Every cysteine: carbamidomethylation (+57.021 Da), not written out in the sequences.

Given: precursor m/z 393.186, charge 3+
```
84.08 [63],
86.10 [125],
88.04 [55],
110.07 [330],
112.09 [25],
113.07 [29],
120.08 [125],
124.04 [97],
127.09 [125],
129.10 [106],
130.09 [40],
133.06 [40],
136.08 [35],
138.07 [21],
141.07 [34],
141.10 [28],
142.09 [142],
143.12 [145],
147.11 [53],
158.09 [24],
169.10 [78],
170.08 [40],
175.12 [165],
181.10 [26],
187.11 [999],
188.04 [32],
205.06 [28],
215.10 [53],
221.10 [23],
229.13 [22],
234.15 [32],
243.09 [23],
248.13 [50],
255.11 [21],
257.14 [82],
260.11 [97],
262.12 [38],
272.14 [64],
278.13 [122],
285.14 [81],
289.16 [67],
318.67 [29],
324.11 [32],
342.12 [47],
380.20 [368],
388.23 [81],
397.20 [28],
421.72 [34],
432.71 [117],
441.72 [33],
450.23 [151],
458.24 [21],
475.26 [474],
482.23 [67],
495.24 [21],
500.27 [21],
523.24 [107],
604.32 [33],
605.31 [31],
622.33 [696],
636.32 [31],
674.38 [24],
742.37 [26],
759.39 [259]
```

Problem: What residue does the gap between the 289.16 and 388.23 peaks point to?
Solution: Observed difference: 99.07. Matching residue: valine (V). Residue mass: 99.07.

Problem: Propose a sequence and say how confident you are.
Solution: DVGM[+15.9949]HFSVNR [99%]

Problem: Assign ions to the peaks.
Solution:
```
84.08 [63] ?,
86.10 [125] ?,
88.04 [55] a1+,
110.07 [330] imm H,
112.09 [25] imm R-NH3,
113.07 [29] ?,
120.08 [125] imm F,
124.04 [97] ?,
127.09 [125] ?,
129.10 [106] ?,
130.09 [40] ?,
133.06 [40] ?,
136.08 [35] ?,
138.07 [21] ?,
141.07 [34] ?,
141.10 [28] ?,
142.09 [142] ?,
143.12 [145] ?,
147.11 [53] ?,
158.09 [24] y1-NH3+,
169.10 [78] ?,
170.08 [40] ?,
175.12 [165] y1+,
181.10 [26] ?,
187.11 [999] a2+,
188.04 [32] ?,
205.06 [28] int GM[+15.9949],
215.10 [53] b2+,
221.10 [23] ?,
229.13 [22] y4-H2O++,
234.15 [32] ?,
243.09 [23] ?,
248.13 [50] ?,
255.11 [21] ?,
257.14 [82] int HF-CO,
260.11 [97] ?,
262.12 [38] ?,
272.14 [64] y2-NH3+,
278.13 [122] ?,
285.14 [81] int HF,
289.16 [67] y2+,
318.67 [29] ?,
324.11 [32] ?,
342.12 [47] int GM[+15.9949]H,
380.20 [368] y6++,
388.23 [81] y3+,
397.20 [28] ?,
421.72 [34] ?,
432.71 [117] ?,
441.72 [33] ?,
450.23 [151] y8-CH4SO++,
458.24 [21] y4-NH3+,
475.26 [474] y4+,
482.23 [67] y8++,
495.24 [21] ?,
500.27 [21] ?,
523.24 [107] ?,
604.32 [33] y5-H2O+,
605.31 [31] y5-NH3+,
622.33 [696] y5+,
636.32 [31] ?,
674.38 [24] ?,
742.37 [26] y6-NH3+,
759.39 [259] y6+
```

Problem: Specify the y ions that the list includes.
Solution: y1, y2, y3, y4, y5, y6 and y8.